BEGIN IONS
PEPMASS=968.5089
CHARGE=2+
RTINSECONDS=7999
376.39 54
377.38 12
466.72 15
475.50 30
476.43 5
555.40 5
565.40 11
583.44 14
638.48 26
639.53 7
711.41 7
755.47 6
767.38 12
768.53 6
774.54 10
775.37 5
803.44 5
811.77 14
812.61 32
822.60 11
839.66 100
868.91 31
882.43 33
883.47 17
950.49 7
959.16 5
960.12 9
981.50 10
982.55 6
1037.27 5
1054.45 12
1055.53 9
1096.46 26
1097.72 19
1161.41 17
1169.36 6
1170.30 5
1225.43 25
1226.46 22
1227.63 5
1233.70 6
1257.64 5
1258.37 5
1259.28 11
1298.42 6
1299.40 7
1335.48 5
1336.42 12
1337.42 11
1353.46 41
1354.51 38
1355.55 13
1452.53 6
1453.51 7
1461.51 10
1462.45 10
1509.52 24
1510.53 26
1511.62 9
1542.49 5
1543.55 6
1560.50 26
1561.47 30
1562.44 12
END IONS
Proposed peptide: EALLGVQEDVDEYVK(+229.16)
Match probability: 99%
Modified residues: a TMT 6/10/11-plex tag on K15
Elemental formula: C83[13C]4H139N18[15N]O30
Mass error: -0.4 ppm
Explained intensity: 66%
Source protein: Reticulocalbin-2 (Rcn2, Q8BP92)
Location: 45-59
Protein's organism: Mus musculus
Stretches of unproven order: E1-A2
Peak labels: 376.39: y1+, 475.50: y2+, 638.48: y3+, 767.38: y4+, 882.43: y5+, 981.50: y6+, 1096.46: y7+, 1225.43: y8+, 1353.46: y9+, 1452.53: y10+, 1509.52: y11+, 755.47: y11++, 811.77: y12++, 868.91: y13++, 583.44: b6+, 711.41: b7+, 1054.45: b10+, 1169.36: b11+, 1298.42: b12+, 1461.51: b13+, 1560.50: b14+, 1335.48: y9-H2O+, 565.40: b6-H2O+, 1037.27: b10-NH3+, 1542.49: b14-H2O+, 1543.55: b14-NH3+, 555.40: a6+, 377.38: y1+ isotope, 476.43: y2+ isotope, 639.53: y3+ isotope, 768.53: y4+ isotope, 883.47: y5+ isotope, 982.55: y6+ isotope, 1055.53: b10+ isotope, 1170.30: b11+ isotope, 1226.46: y8+ isotope, 1354.51: y9+ isotope, 1453.51: y10+ isotope, 1462.45: b13+ isotope, 1510.53: y11+ isotope, 1561.47: b14+ isotope

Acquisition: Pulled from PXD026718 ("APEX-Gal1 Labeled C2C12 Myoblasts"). In terms of species, the sample is from Mus musculus. Recorded for this sample: strain: C2C12; material: myoblast cells; treatment: APEX-galectin-1 proximity labeling; extract: streptavidin enrichment of biotinylated proteins. Digestion: trypsin. The mass spectrometer used was Orbitrap Fusion, with CID as the fragmentation method. The fragment scans are low resolution (about ±0.5 m/z).